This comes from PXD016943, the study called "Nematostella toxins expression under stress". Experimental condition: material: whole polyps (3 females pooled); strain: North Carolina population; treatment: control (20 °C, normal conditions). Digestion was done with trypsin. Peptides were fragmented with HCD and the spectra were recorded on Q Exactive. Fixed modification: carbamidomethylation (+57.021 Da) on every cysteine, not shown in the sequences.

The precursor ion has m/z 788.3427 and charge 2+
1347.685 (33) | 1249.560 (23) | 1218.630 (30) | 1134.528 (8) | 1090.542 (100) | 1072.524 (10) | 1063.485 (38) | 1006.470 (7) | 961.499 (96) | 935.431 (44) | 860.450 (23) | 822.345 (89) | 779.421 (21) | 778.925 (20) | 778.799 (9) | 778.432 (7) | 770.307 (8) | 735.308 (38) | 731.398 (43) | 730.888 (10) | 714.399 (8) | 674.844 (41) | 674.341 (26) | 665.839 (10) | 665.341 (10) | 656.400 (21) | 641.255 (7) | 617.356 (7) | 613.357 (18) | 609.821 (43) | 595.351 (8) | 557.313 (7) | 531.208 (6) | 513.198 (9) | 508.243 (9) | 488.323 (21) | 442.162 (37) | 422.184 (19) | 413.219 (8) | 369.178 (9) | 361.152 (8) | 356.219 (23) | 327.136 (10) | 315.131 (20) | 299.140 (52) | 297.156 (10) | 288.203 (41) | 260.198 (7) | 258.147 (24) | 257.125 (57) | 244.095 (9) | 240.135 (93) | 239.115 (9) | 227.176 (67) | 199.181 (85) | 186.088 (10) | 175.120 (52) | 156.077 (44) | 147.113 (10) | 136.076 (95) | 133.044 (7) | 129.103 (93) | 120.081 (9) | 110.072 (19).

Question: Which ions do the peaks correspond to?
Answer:
175.120,y1
422.184,y3
735.308,y6
822.345,y7
935.431,y8
1006.470,y9
1063.485,y10
1134.528,y11
1249.560,y12
327.136,b2
442.162,b3
513.198,b4
641.255,b6
299.140,a2
244.095,internal-DAG
315.131,internal-DAGA
133.044,imm C(cam)
136.076,imm Y

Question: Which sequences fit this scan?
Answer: YYDAGAISPTDCSR (confidence 99%)

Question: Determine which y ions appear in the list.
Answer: y1, y3, y6, y7, y8, y9, y10, y11 and y12.

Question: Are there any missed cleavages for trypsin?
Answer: Count: 0.